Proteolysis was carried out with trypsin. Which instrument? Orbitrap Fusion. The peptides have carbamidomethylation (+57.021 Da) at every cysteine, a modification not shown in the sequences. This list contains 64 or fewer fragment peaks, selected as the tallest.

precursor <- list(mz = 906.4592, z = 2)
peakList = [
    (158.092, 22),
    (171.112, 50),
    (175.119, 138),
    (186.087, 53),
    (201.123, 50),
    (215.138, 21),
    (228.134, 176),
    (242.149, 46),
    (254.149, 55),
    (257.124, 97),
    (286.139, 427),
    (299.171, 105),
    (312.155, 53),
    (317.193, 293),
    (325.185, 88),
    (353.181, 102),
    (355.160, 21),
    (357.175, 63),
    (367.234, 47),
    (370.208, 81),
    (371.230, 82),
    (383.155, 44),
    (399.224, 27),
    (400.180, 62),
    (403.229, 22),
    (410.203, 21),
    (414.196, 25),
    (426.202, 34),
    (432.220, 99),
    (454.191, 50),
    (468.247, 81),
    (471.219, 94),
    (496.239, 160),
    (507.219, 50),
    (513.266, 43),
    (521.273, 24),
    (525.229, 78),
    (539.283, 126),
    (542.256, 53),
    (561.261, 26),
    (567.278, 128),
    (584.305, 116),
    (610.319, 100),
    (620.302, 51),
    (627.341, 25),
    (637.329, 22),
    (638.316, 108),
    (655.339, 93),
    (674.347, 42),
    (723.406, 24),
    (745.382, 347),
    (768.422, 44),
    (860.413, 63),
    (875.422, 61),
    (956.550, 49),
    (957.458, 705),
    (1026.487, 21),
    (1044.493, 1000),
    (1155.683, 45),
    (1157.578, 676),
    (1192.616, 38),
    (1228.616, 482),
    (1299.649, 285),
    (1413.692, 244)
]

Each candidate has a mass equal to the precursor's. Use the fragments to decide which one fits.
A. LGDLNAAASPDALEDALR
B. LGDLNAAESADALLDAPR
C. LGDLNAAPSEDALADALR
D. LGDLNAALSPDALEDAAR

Which one? D, LGDLNAALSPDALEDAAR. Matched ions (b and y): 11 for A, 11 for B, 11 for C and 20 for D.

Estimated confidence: confident, 99%
Explained peaks: 158.092 y1-17; 171.112 b2; 175.119 y1; 186.087 internal NA; 201.123 internal LS; 228.134 internal LN; 257.124 internal NAA; 286.139 b3; 299.171 internal LNA; 317.193 y3; 371.230 a4; 399.224 b4; 400.180 internal GDLN; 414.196 internal DLNA; 432.220 y4; 496.239 b5-17; 513.266 b5; 561.261 y5; 567.278 b6-17; 584.305 b6; 627.341 a7; 637.329 b7-18; 638.316 b7-17; 655.339 b7; 674.347 y6; 745.382 y7; 768.422 b8; 860.413 y8; 957.458 y9; 1026.487 y10-18; 1044.493 y10; 1157.578 y11; 1228.616 y12; 1299.649 y13; 1413.692 y14
Probably co-isolated: AAVQEGVVVGGGVALVQAGK (2+, m/z 905.01): 242.149 b3; 370.208 b4; 403.229 y4; 956.550 y11